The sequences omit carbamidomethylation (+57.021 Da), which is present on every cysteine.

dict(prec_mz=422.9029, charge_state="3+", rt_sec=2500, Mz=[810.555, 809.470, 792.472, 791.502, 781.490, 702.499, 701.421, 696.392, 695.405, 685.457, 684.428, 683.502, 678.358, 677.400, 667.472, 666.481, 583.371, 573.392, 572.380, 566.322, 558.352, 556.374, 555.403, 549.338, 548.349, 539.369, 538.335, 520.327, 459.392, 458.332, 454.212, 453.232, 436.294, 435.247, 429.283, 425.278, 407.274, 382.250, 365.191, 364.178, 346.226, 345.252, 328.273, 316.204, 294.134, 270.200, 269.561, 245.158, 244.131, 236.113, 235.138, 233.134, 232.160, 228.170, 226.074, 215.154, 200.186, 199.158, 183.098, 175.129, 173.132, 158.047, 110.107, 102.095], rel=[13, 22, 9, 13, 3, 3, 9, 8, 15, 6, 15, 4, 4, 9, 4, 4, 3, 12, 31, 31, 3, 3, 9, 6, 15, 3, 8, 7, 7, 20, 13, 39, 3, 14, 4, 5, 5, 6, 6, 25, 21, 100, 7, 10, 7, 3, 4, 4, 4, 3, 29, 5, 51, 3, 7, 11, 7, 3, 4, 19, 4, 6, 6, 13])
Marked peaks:
b4 453.232
b3-H2O 364.178
Match: HPFAIENIIGR
Conf.: 0.60
Next best: something else (prob. 0.40)
Neutral mass: 1265.687 Da

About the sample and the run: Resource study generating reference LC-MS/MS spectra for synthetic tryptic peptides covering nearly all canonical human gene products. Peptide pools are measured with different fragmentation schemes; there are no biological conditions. The sample: run type: standard. Fragmentation mode: HCD. The peptides are synthetic standards.